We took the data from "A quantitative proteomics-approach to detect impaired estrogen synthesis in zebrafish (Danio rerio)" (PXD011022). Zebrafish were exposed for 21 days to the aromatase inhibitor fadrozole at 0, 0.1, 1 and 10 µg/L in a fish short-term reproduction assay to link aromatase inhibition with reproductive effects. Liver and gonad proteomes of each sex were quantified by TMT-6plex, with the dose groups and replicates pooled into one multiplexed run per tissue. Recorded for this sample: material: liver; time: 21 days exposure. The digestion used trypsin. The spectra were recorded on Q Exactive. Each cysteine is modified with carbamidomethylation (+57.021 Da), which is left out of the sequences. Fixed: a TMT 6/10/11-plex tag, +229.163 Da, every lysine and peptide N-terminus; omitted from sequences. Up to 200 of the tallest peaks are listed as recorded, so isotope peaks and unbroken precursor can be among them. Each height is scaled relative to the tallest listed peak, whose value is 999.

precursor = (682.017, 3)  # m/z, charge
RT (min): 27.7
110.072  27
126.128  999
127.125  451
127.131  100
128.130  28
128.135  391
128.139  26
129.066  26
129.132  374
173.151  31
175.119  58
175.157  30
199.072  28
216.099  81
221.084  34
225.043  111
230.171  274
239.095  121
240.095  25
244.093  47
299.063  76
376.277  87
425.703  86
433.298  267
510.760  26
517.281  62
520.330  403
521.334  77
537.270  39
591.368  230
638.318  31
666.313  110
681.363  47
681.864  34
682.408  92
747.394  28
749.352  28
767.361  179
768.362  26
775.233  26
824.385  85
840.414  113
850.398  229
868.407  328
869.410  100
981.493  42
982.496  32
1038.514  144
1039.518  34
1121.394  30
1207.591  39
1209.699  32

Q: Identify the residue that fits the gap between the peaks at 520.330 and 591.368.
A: The gap equals 71.038 and corresponds to alanine (A), which has a residue mass of 71.037.

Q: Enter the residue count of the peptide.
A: Peptide length = 15 residues.

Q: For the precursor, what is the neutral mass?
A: 2043.029 Da. Working: subtract the proton mass 1.00728 from the m/z, then multiply by 3.

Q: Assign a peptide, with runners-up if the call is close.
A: FCETTIGATNEASGK
Confidence: confident, 99%

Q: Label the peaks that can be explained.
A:
ion	m/z
y1	376.277
y2	433.298
y3	520.330
y4	591.368
b2	537.270
b3	666.313
b4	767.361
b5	868.407
b6	981.493
b7	1038.514
b4-H2O	749.352
b5-H2O	850.398
a3	638.318
a5	840.414
int. GA	129.066
int. TN	216.099
int. NE	244.093
cleaved tag	230.171
tag reporter	126.128
tag reporter	127.125
tag reporter	127.131
tag reporter	128.130
tag reporter	128.135
tag reporter	128.139
tag reporter	129.132
y3 13C	521.334
b4 13C	768.362
b5 13C	869.410
b6 13C	982.496
b7 13C	1039.518

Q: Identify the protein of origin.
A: Glycerol-3-phosphate dehydrogenase [NAD(+)] (gpd1c, Q7T3H5), residues 161 to 175.

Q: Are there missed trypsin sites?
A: Zero.

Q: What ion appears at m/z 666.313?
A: The ion at m/z 666.313 is b3, corresponding to the first 3 residues (FCE), charge 1+.

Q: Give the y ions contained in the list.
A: y1, y2, y3 and y4.